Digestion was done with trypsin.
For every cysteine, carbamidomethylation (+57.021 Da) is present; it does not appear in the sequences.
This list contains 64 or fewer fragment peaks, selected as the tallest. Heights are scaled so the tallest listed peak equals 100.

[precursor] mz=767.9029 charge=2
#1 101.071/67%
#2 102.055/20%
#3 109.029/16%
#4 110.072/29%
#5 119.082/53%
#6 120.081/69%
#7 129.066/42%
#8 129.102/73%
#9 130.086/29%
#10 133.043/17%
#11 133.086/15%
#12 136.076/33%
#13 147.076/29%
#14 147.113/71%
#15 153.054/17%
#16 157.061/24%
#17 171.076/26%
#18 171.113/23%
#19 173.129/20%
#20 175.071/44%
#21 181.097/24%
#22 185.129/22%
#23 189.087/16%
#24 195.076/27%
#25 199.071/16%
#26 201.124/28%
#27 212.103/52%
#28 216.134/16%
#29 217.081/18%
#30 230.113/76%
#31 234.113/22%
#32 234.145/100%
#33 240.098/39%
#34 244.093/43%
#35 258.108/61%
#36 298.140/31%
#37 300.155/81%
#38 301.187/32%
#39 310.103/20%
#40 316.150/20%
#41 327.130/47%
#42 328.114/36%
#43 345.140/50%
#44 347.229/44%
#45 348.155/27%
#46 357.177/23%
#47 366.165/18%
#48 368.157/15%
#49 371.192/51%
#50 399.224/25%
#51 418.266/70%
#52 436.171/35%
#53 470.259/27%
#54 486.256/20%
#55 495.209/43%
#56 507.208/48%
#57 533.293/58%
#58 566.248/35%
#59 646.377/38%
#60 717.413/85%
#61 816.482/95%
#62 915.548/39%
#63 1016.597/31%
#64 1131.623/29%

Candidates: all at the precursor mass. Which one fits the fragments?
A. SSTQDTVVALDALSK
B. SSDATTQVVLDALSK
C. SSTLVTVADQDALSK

The answer is A, SSTQDTVVALDALSK. Matched ions (b and y): 12 for A, 7 for B and 6 for C.

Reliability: 0.99
Peak labels: 234.145 [y2], 816.482 [y8], 717.413 [y7], 300.155 [internal ALD], 129.102 [y1-H2O], 147.113 [y1], 418.266 [y4], 101.071 [Q immonium], 258.108 [b3-H2O], 533.293 [y5], 371.192 [internal ALDA], 345.140 [internal TQD], 327.130 [internal TQD-H2O], 347.229 [y3], 175.071 [b2], 915.548 [y9], 646.377 [y6], 1016.597 [y10], 298.140 [internal DTV-H2O], 1131.623 [y11], 130.086 [y1-NH3], 147.076 [a2], 399.224 [internal VALD], 157.061 [b2-H2O], 316.150 [internal DTV], 216.134 [y2-H2O]